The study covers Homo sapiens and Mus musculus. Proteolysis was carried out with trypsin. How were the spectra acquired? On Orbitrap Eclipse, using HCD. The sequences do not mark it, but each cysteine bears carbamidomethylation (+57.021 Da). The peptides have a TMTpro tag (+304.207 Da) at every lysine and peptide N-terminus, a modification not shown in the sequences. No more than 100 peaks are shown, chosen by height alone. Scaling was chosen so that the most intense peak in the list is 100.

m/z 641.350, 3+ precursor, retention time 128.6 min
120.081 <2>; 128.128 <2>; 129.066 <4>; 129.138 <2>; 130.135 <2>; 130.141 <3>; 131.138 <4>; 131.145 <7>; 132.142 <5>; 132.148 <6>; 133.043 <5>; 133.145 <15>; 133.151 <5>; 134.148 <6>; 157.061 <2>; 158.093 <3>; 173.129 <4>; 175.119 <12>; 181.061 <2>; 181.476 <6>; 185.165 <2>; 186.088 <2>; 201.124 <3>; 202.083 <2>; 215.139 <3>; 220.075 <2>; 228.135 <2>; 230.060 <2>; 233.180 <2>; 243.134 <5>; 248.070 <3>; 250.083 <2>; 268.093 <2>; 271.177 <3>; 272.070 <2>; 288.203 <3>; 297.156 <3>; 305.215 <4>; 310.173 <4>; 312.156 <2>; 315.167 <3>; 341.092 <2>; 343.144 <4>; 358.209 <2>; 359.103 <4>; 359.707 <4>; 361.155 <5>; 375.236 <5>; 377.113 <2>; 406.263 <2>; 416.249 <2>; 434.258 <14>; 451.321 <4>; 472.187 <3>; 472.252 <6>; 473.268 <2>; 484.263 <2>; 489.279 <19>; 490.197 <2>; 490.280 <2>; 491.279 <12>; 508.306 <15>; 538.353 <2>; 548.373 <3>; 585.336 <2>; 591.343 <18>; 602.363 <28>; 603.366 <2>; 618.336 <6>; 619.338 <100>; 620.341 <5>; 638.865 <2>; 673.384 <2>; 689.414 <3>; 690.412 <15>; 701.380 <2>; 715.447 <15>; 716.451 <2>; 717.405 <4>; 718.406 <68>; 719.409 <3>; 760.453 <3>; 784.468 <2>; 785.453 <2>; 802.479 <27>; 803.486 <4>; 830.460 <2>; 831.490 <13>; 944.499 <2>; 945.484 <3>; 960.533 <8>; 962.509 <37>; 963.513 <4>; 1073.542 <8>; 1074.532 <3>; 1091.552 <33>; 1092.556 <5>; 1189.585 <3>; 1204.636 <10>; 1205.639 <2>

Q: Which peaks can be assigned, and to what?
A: reporter 128.128; reporter 129.138; reporter 130.135; reporter 130.141; reporter 131.138; reporter 131.145; reporter 132.142; reporter 132.148; immonium C(cam) 133.043; reporter 133.145; reporter 133.151; reporter 134.148; y1-NH3 158.093; internal SL-CO 173.129; y1 175.119; internal GQ 186.088; internal SL 201.124; internal NS 202.083; internal LE-CO 215.139; internal CS-CO 220.075; internal QV 228.135; internal CS-H2O 230.060; internal LE 243.134; internal CS 248.070; y2-NH3 271.177; y2 288.203; internal INS-H2O 297.156; intact tag 305.215; internal INS 315.167; internal CSL-H2O 343.144; y3-NH3 358.209; internal ECS-H2O 359.103; internal CSL 361.155; y3 375.236; internal ECS 377.113; a1 406.263; b1 434.258; y4-NH3 472.252; b2-H2O 473.268; y4 489.279; internal LECS 490.197; y4+i 490.280; b2 491.279; y5-NH3 585.336; a3 591.343; y5 602.363; y5+i 603.366; b3 619.338; b3+i 620.341; a4 690.412; b4-NH3 701.380; y6 715.447; y6+i 716.451; b4 718.406; b4+i 719.409; y7-H2O 784.468; y7-NH3 785.453; y7 802.479; y7+i 803.486; b5 831.490; y8-H2O 944.499; y8-NH3 945.484; b6 960.533; y8 962.509; y8+i 963.513; y9-H2O 1073.542; y9-NH3 1074.532; y9 1091.552; y9+i 1092.556; b8-H2O 1189.585; y10 1204.636; y10+i 1205.639

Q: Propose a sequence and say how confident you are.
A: {"EGQVLECSLINSIR": "confident"}

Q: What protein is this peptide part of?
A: 1-phosphatidylinositol 4,5-bisphosphate phosphodiesterase beta-4 (PLCB4, Q15147, Homo sapiens), residues 56 to 69 (shared; other genes: 1).

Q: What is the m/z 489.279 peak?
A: The ion at m/z 489.279 is y4, corresponding to the last 4 residues (NSIR), charge 1+.